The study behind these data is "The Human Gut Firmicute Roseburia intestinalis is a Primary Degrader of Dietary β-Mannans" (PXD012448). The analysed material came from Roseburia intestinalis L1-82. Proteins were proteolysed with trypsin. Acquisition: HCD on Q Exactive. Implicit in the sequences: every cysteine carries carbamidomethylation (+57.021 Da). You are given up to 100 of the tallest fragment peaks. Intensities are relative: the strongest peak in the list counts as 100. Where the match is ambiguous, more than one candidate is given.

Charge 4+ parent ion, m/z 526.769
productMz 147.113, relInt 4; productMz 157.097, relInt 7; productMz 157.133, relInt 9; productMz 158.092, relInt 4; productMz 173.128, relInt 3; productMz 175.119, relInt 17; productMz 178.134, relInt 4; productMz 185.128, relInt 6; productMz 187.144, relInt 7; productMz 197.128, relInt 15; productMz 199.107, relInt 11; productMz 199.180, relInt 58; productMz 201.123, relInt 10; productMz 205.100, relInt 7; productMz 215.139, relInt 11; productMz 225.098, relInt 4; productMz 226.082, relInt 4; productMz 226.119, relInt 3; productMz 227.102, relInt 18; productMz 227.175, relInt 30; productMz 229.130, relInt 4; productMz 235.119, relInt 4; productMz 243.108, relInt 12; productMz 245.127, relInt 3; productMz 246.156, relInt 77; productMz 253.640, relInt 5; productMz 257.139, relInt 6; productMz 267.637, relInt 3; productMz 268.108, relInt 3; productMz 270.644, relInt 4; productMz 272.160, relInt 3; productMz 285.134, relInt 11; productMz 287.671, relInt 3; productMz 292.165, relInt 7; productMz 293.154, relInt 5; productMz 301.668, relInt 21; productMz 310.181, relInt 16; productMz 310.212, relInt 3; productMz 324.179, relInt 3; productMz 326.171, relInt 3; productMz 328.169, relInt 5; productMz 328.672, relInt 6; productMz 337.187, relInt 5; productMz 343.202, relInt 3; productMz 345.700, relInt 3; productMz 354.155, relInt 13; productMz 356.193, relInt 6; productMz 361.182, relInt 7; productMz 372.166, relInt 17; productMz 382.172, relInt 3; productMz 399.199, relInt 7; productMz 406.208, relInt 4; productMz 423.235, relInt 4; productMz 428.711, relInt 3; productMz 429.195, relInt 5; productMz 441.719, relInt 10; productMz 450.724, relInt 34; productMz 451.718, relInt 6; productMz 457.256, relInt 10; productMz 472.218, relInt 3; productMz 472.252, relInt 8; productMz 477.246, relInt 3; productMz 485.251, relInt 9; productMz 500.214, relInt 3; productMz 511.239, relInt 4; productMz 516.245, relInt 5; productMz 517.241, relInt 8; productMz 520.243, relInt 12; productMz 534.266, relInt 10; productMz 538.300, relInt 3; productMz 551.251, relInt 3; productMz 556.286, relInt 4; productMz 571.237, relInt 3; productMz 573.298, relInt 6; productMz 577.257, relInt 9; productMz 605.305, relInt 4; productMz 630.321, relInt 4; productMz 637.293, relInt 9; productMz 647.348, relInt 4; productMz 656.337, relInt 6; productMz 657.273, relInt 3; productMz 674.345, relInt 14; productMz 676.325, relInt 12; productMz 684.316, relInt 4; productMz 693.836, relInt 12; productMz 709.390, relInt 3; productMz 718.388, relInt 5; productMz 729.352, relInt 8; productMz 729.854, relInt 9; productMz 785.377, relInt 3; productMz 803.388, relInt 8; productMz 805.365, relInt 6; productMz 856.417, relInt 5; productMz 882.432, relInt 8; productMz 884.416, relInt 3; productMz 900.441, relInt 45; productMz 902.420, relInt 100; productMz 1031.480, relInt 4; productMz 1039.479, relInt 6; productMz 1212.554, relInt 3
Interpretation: YKNQLALSFHPEVSEDAR (very strong)
Mods: none; Elemental formula: C93H142N26O30; Calculated monoisotopic mass: 2103.0385 Da; Cleavages seen: 14 of 17; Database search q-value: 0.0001; Protein: Pyridoxal 5'-phosphate synthase subunit PdxT (pdxT, C7GBJ8); Protein positions: 203-220; Species: Roseburia intestinalis; Observed mass: 2103.047 Da; Order taken from the database: Y1-K2, S8-F9, S14-E15
Fragment matches: 158.09 [y1-NH3]; 175.12 [y1]; 229.13 [y2-NH3]; 246.16 [y2]; 267.64 [b4²⁺]; 272.16 [int. ALS]; 292.17 [b2]; 324.18 [b5²⁺]; 326.17 [int. PEV]; 354.16 [int. SFH-H2O]; 356.19 [int. NQL]; 361.18 [y3]; 372.17 [int. SFH]; 406.21 [b3]; 451.72 [y8²⁺]; 472.22 [y4-H2O]; 485.25 [int. LSFH]; 511.24 [y9-H2O²⁺]; 517.24 [b4-NH3]; 520.24 [y9²⁺]; 534.27 [b4]; 577.26 [y5]; 630.32 [b5-NH3]; 637.29 [y11²⁺]; 647.35 [b5]; 657.27 [int. PEVSED]; 676.33 [y6]; 693.84 [y12²⁺]; 718.39 [b6]; 729.35 [y13²⁺]; 729.85 [y13²⁺ iso1]; 805.37 [y7]; 884.42 [y8-H2O]; 902.42 [y8]; 1039.48 [y9]